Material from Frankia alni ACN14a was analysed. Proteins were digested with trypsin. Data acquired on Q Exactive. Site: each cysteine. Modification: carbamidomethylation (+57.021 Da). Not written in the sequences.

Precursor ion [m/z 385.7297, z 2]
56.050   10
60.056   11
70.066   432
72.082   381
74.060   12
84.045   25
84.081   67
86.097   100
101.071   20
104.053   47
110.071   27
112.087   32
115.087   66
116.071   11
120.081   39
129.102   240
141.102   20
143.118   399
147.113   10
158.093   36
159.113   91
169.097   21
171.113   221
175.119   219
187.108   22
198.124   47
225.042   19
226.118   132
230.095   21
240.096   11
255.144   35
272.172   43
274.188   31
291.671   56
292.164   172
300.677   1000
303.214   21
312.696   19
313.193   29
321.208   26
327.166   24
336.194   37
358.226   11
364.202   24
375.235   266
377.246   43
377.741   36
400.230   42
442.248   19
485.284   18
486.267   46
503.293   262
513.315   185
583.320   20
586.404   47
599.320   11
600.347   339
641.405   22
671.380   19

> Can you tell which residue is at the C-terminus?
Residue: arginine (R).

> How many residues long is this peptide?
7 residues.

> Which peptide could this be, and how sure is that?
- VAPQTVR (prob. 99%)

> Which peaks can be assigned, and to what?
{"70.066": "Imm-P", "72.082": "Imm-V", "74.060": "Imm-T", "84.045": "Imm-Q-NH3", "101.071": "Imm-Q", "112.087": "Imm-R-NH3", "141.102": "int. AP-CO", "143.118": "a2+", "158.093": "y1-NH3+", "169.097": "int. AP", "171.113": "b2+", "175.119": "y1+", "198.124": "int. PQ-CO", "226.118": "int. PQ", "274.188": "y2+", "291.671": "y5-H2O++", "292.164": "y5-NH3++", "300.677": "y5++", "327.166": "int. PQT", "336.194": "y6++", "375.235": "y3+", "485.284": "y4-H2O+", "486.267": "y4-NH3+", "503.293": "y4+", "583.320": "y5-NH3+", "600.347": "y5+", "671.380": "y6+"}

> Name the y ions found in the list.
y1, y2, y3, y4, y5 and y6.

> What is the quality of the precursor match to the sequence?
That is an error of +0.3 ppm, since the calculated m/z is 385.7296.